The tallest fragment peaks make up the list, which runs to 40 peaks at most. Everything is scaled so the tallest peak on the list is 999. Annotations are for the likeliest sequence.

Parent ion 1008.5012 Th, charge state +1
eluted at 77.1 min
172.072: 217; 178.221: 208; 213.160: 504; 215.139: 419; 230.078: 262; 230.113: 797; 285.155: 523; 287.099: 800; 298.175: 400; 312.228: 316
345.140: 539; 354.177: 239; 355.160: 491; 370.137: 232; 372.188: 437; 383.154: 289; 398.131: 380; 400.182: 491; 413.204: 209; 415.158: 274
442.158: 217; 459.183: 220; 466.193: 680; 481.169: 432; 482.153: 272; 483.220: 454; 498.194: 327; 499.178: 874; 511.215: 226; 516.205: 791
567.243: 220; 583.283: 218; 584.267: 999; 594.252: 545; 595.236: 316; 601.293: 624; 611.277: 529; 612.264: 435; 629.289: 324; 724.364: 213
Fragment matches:
230.113 → b2
345.140 → b3
459.183 → b4
516.205 → b5
629.289 → b6
442.158 → b4-NH3
498.194 → b5-H2O
499.178 → b5-NH3
611.277 → b6-H2O
612.264 → b6-NH3
724.364 → b7-H2O
601.293 → a6
285.155 → int. NGI
287.099 → int. DNG
400.182 → int. DNGI
415.158 → int. QDNG
Match: TQDNGILTF
Conf.: 98%
Also possible: n/a
Mods: none; Share of listed intensity explained: 47%; Bond coverage: 5 of 8; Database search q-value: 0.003; Neutral mass: 1007.494 Da; Order not shown by the fragments: T1-Q2, L7-F9

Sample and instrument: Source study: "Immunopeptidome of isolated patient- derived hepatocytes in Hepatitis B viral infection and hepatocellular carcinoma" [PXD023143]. Species of origin: Homo sapiens. Conditions of this sample: extract: HLA-I bound peptides (immunoprecipitation). Keep in mind that nobody digested this sample with a protease before measuring it. Tandem mass spectra were obtained on Orbitrap Fusion Lumos by means of HCD fragmentation.